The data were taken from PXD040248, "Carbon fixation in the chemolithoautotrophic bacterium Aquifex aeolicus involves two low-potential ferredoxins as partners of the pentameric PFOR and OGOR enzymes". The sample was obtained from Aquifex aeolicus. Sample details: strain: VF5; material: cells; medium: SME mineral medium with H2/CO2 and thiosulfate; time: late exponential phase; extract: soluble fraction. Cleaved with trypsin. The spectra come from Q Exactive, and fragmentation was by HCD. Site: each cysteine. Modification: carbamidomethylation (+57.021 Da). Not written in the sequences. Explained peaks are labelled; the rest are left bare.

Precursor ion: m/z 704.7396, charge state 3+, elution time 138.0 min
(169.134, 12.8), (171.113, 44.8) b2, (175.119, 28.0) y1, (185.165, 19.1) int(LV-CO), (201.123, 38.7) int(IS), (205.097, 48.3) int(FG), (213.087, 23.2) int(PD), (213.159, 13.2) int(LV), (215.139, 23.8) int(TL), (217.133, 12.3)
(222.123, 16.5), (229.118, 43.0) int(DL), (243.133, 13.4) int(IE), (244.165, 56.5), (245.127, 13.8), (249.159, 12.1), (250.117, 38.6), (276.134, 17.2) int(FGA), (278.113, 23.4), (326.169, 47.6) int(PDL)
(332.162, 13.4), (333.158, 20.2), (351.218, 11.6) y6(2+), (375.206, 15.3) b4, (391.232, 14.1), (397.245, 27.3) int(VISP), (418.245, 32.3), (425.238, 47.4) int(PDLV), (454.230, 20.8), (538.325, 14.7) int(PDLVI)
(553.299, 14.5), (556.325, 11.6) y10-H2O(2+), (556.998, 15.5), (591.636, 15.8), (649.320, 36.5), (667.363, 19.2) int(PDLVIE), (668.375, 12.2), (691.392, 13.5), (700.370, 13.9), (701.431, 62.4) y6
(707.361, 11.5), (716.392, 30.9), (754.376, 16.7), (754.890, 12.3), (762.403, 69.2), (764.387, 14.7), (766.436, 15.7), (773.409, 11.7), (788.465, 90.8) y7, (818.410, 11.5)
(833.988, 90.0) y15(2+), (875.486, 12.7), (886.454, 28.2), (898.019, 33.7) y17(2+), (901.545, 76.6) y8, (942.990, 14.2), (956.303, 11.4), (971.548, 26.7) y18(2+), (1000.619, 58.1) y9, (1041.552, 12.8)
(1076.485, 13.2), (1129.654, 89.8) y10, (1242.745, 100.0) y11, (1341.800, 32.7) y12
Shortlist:
* GIFGAPDLVIEVISPSTLKR - 99%
PTMs: none | Chemical formula: C97H162N24O28 | Monoisotopic mass: 2111.1990 Da | Explained intensity: 63% | From protein: Putative restriction endonuclease domain-containing protein (aq_1194, O67253) | Taxon: Aquifex aeolicus | Neutral mass: 2111.197 Da | Order not fixed by the main ion series: G1-I2, P6-L8, P15-K19